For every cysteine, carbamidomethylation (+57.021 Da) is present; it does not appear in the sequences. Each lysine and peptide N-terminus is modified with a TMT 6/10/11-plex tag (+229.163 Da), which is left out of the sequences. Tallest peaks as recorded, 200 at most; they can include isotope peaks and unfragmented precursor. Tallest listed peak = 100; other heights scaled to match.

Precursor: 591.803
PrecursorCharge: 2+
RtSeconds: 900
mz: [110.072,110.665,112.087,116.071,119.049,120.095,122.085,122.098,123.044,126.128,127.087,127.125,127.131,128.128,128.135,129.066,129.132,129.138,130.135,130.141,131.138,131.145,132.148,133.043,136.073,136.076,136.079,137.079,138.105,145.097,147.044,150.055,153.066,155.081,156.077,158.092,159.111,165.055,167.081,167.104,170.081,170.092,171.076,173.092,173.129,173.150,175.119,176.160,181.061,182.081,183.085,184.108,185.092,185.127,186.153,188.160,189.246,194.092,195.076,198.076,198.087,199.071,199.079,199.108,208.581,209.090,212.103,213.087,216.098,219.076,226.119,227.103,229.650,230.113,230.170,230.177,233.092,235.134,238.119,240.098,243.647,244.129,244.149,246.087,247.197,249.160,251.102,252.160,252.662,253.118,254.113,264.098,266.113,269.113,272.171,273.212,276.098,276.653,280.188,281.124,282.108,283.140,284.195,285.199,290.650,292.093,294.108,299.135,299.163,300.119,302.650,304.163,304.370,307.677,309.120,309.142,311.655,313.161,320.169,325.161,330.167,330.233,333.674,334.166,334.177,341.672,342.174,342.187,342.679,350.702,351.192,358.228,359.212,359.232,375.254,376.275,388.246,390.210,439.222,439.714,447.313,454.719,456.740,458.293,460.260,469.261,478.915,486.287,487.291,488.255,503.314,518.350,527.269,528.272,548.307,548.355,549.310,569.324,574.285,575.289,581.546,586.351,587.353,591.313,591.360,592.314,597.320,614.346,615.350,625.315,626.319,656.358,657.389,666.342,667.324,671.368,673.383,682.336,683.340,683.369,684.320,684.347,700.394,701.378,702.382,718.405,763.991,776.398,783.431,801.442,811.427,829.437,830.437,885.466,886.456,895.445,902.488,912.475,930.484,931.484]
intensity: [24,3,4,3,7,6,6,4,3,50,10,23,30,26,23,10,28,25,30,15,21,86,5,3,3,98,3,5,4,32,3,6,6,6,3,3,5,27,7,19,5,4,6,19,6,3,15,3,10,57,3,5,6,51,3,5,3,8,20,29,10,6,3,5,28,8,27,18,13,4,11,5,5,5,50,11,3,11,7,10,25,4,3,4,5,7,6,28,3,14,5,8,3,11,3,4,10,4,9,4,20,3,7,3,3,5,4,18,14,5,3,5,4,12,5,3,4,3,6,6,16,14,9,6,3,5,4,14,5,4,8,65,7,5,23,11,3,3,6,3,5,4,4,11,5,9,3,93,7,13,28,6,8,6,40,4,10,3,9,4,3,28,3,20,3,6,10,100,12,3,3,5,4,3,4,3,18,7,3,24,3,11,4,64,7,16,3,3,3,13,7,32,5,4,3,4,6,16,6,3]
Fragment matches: 182.081 -> y1 +Y, 253.118 -> y2 +A, 358.228 -> b1 +Q, 486.287 -> b2 +Q, 614.346 -> b3 +Q, 701.378 -> b4 +S, 829.437 -> b5 +Q, 930.484 -> b6 +T, 469.261 -> b2-NH3, 597.320 -> b3-NH3, 683.369 -> b4-H2O, 684.347 -> b4-NH3, 811.427 -> b5-H2O, 912.475 -> b6-H2O, 330.233 -> a1, 458.293 -> a2, 586.351 -> a3, 673.383 -> a4, 801.442 -> a5, 902.488 -> a6, 136.076 -> immonium Y, 230.170 -> intact tag, 126.128 -> reporter, 127.125 -> reporter, 127.131 -> reporter, 128.128 -> reporter, 128.135 -> reporter, 129.132 -> reporter, 129.138 -> reporter, 130.135 -> reporter, 130.141 -> reporter, 131.138 -> reporter, 131.145 -> reporter, 132.148 -> reporter M+1, 137.079 -> immonium Y M+1, 183.085 -> y1 M+1, 359.232 -> b1 M+1, 487.291 -> b2 M+1, 587.353 -> a3 M+1, 615.350 -> b3 M+1, 702.382 -> b4 M+1, 830.437 -> b5 M+1, 931.484 -> b6 M+1
Plausible peptides: {"QQQSQTAY": "99%"}
Theoretical neutral mass: 1181.5880 Da
Share of listed intensity explained: 48%
Bond coverage: 7 of 7
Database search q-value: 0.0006
Observed mass: 1181.591 Da
Residues the ladder does not order: none

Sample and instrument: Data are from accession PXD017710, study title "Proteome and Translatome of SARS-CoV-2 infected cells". The analysed material came from Homo sapiens. Experimental condition: run type: fraction series; material: cells; fraction: 1. The proteins underwent trypsin digestion. Note that the data were acquired on Q Exactive HF with HCD fragmentation.